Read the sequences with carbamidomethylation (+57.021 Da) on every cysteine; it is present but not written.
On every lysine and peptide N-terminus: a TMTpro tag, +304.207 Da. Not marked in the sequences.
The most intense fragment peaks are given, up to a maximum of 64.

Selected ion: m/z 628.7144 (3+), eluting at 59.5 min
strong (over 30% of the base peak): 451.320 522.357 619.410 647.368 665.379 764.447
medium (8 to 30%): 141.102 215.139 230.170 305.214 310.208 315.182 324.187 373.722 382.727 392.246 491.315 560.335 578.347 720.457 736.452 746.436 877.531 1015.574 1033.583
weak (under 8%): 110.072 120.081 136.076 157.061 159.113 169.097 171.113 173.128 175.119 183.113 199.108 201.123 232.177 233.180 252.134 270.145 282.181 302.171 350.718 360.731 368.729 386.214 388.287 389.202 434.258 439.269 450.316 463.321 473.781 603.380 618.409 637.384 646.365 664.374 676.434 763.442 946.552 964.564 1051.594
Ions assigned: int PA-28 = 141.10, int PA = 169.10, int TP-28 = 171.11, int LS-28 = 173.13, int LS-18 = 183.11, int TP = 199.11, int LS = 201.12, int LT = 215.14, int TPA-18 = 252.13, int TPA = 270.15, int SLT = 302.17, whole tag = 305.21, y(3)^2 = 310.21, y(4)^2 = 360.73, int SSLT = 389.20, b(1) = 392.25, y(1) = 451.32, a(2) = 463.32, b(2) = 491.32, y(2) = 522.36, b(3)-18 = 560.34, b(3) = 578.35, y(3) = 619.41, a(4) = 637.38, b(4)-18 = 647.37, b(4) = 665.38, y(4) = 720.46, a(5) = 736.45, b(5)-18 = 746.44, b(5) = 764.45, b(6) = 877.53, b(7)-18 = 946.55, b(7) = 964.56, b(8)-18 = 1033.58, b(8) = 1051.59
Leading candidate: SVSSVLSSLTPAK (0.99)
Modified residues: only the fixed ones | Calculated mass: 1883.1225 Da | Error: -0.6 ppm | Protein: Metastasis-associated protein MTA1 (MTA1, Q13330) | Neutral mass: 1883.121 Da | Order taken from the database: none

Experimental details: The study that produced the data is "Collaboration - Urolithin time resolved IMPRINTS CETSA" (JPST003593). Material from Homo sapiens was analysed. Conditions of this sample: strain: HEK293; material: cells; fraction: 2. Protein cleavage by trypsin. Peptides were fragmented with HCD and the spectra were recorded on Q Exactive.